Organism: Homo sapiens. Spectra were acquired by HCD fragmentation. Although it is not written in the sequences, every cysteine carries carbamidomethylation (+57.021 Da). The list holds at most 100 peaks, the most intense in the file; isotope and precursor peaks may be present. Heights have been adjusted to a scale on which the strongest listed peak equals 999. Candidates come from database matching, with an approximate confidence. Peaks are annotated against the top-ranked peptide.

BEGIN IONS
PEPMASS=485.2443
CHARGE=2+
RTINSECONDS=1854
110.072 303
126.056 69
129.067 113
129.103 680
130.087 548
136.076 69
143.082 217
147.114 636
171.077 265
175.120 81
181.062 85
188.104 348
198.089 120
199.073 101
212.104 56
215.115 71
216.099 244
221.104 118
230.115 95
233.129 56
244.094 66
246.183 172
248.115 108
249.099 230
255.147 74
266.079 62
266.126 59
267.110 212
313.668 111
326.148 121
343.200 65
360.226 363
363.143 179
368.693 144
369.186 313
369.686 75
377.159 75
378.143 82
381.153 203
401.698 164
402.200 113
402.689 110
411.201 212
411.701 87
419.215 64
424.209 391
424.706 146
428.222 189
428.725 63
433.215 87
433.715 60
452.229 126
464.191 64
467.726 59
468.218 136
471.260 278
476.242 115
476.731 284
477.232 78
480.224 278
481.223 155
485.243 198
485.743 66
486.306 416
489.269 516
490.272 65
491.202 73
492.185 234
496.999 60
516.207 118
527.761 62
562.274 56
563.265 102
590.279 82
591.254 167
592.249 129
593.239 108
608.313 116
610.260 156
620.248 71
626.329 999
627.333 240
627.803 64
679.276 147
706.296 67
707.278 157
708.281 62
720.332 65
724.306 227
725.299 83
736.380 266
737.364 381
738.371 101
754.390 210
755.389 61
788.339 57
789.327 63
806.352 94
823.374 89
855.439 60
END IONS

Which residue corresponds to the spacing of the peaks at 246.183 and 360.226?
The separation is 114.043, consistent with asparagine (N) at residue mass 114.043.

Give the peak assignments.
y1 +K = 147.11, y2 +V = 246.18, y3 +N = 360.23, y4 +E = 489.27, y5 +H = 626.33, y5++ = 313.67, y6 +Q = 754.39, y7 +T = 855.44, y7++ = 428.22, b2 +NT = 216.10, b5 +QHE = 610.26, b6 +N = 724.31, b7 +V = 823.37, y1-H2O = 129.10, y1-NH3 = 130.09, y3-NH3 = 343.20, y4-H2O = 471.26, y5-H2O = 608.31, y6-H2O = 736.38, y6-NH3 = 737.36, y6-H2O++ = 368.69, y6-NH3++ = 369.19, y7-H2O++ = 419.22, b2-H2O = 198.09, b2-NH3 = 199.07, b3-H2O = 326.15, b4-NH3 = 464.19, b5-H2O = 592.25, b5-NH3 = 593.24, b6-H2O = 706.30, b6-NH3 = 707.28, b7-NH3 = 806.35, a2 = 188.10, precursor-H2O++ = 476.24, precursor-NH3++ = 476.73, precursor++ = 485.24, internal TQ-H2O = 212.10, internal TQ = 230.12, internal EN = 244.09, internal HE-H2O = 249.10, internal QH = 266.13, internal HE = 267.11, internal HEN-H2O = 363.14, internal HEN = 381.15, internal HENV = 480.22, imm(H) = 110.07, y6-NH3++ M+1 = 369.69, y7++ M+1 = 428.73, precursor-NH3++ M+1 = 477.23, internal HENV M+1 = 481.22, precursor++ M+1 = 485.74, y4 M+1 = 490.27, y5 M+1 = 627.33, b6-NH3 M+1 = 708.28, y6-NH3 M+1 = 738.37, y6 M+1 = 755.39

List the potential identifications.
NTQHENVK
Probability correct: 0.99

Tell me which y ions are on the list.
y1, y2, y3, y4, y5, y6 and y7.

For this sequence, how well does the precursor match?
The error is +6.7 ppm relative to the theoretical m/z of 485.2411.

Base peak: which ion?
The ion at m/z 626.329 is y5, corresponding to the last 5 residues (HENVK), charge 1+.